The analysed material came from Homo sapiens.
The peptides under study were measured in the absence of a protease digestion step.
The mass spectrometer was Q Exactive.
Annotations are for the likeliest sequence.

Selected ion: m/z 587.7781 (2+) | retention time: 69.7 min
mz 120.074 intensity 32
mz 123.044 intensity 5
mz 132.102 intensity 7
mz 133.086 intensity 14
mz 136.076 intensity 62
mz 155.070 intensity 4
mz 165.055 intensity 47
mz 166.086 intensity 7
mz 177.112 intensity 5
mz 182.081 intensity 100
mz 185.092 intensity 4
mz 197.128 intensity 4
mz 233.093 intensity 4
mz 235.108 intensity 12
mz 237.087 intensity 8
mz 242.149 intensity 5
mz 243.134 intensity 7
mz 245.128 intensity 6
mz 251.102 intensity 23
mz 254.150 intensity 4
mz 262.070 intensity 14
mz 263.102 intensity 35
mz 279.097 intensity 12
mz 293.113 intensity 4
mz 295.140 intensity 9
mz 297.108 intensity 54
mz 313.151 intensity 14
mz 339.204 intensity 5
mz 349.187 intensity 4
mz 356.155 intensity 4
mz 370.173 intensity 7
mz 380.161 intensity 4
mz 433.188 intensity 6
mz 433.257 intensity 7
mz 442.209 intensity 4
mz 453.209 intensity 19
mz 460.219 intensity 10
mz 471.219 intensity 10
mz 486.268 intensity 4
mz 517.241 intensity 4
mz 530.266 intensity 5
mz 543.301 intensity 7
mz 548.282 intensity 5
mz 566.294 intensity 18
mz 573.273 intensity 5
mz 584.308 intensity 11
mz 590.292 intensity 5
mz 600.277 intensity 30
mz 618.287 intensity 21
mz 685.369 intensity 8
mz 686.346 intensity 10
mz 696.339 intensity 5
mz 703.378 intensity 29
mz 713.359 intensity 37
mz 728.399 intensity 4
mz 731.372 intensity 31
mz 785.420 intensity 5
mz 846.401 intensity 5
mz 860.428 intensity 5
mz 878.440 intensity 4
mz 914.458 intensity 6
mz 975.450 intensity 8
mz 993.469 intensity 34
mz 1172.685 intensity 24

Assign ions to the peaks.
182.081: y1 +Y | 297.108: y2 +D | 245.128: b2 +FP | 460.219: b4 +SQ | 517.241: b5 +G | 618.287: b6 +T | 731.372: b7 +I | 878.440: b8 +F | 993.469: b9 +D | 279.097: y2-H2O | 442.209: b4-H2O | 600.277: b6-H2O | 713.359: b7-H2O | 860.428: b8-H2O | 975.450: b9-H2O | 590.292: a6 | 703.378: a7 | 185.092: internal PS | 235.108: internal FD-CO | 263.102: internal FD | 295.140: internal PSQ-H2O | 313.151: internal PSQ | 370.173: internal PSQG | 471.219: internal PSQGT | 584.308: internal PSQGTI | 136.076: Y immonium

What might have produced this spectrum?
{"FPSQGTIFDY": "confident"}

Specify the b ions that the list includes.
b2, b4, b5, b6, b7, b8 and b9.